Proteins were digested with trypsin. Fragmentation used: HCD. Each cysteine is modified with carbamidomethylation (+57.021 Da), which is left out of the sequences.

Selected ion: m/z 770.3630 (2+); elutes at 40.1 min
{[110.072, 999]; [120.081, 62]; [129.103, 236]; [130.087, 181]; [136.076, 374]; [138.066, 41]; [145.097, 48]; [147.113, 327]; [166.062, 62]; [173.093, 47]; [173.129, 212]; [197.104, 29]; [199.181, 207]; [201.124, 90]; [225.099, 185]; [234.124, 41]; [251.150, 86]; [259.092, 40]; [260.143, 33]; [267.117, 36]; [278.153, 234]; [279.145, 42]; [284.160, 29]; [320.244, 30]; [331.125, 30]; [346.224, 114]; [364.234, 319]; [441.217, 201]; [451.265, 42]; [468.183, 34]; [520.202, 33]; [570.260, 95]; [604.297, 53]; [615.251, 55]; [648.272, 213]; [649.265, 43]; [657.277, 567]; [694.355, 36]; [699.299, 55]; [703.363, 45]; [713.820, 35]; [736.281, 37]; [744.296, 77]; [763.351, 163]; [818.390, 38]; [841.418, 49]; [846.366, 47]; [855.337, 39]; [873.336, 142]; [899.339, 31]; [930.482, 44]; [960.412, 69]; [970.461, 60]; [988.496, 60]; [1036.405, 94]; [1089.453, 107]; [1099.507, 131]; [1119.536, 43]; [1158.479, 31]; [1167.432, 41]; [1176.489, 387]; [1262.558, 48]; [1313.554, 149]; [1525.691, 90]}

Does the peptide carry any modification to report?
Nope.

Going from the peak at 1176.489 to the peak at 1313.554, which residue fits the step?
Gap: 137.065 | Match: histidine (H) | Residue mass: 137.059

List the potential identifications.
1. LIHSENFEEYMK (prob. 99%)

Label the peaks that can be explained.
y1 (147.113), y2 (278.153), y3 (441.217), y4 (570.260), y5 (699.299), y6 (846.366), y7 (960.412), y8 (1089.453), y9 (1176.489), y10 (1313.554), y10++ (657.277), y11++ (713.820), b3 (364.234), b4 (451.265), b6 (694.355), b7 (841.418), b8 (970.461), b9 (1099.507), b10 (1262.558), y1-H2O (129.103), y1-NH3 (130.087), y2-H2O (260.143), y9-H2O (1158.479), y10-H2O++ (648.272), b3-H2O (346.224), a2 (199.181), internal HS-CO (197.104), internal HS (225.099), internal IH (251.150), internal EE (259.092), internal SEN (331.125), internal HSEN (468.183), internal ENFE (520.202), imm H (110.072), imm F (120.081), imm Y (136.076)

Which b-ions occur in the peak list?
b3, b4, b6, b7, b8, b9 and b10.